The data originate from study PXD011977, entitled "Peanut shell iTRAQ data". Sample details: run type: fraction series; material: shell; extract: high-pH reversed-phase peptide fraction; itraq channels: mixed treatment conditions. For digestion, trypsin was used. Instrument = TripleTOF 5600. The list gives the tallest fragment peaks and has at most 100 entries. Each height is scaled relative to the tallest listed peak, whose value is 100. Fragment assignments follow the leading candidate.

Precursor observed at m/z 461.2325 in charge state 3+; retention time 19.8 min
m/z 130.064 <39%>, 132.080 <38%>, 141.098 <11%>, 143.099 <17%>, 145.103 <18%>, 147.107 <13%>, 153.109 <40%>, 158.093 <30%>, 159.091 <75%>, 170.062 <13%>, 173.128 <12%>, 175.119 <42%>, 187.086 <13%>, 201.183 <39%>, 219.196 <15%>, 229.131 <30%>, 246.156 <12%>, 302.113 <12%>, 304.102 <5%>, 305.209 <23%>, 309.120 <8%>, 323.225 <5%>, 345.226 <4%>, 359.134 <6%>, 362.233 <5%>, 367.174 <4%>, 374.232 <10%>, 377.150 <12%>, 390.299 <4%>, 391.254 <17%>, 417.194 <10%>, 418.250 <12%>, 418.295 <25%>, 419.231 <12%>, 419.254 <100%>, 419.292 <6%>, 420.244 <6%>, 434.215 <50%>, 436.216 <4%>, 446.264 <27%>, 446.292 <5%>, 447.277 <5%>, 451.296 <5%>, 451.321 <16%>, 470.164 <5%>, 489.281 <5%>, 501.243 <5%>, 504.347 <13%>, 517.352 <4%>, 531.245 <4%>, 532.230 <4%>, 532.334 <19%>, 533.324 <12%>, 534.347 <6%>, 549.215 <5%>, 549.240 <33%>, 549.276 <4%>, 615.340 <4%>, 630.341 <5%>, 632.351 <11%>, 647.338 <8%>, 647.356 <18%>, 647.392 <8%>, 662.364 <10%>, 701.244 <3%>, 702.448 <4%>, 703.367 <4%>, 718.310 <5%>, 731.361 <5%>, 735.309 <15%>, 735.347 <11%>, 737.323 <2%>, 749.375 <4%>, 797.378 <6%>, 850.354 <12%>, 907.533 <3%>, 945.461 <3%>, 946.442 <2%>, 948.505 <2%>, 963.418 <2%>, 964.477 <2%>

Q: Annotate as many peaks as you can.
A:
- 175.12: y1 +R
- 246.16: y2 +A
- 434.22: y4 +GM
- 549.24: y5 +D
- 735.31: y6 +W
- 850.35: y7 +D
- 963.42: y8 +I
- 419.25: b1 +[+304.2054]-N
- 532.33: b2 +I
- 647.36: b3 +D
- 948.51: b5 +WD
- 158.09: y1-NH3
- 229.13: y2-NH3
- 417.19: y4-NH3
- 531.25: y5-H2O
- 532.23: y5-NH3
- 718.31: y6-NH3
- 945.46: y8-H2O
- 946.44: y8-NH3
- 630.34: b3-NH3
- 391.25: a1
- 504.35: a2
- 302.11: internal-DW
- 359.13: internal-WDG
- 159.09: immonium W
- 305.21: tag ion

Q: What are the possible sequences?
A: [+304.2054]-NIDWDGMAR (near certain, 99%)

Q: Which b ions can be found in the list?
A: b1, b2, b3 and b5.

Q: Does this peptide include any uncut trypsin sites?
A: It has none.

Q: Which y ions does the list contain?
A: y1, y2, y4, y5, y6, y7 and y8.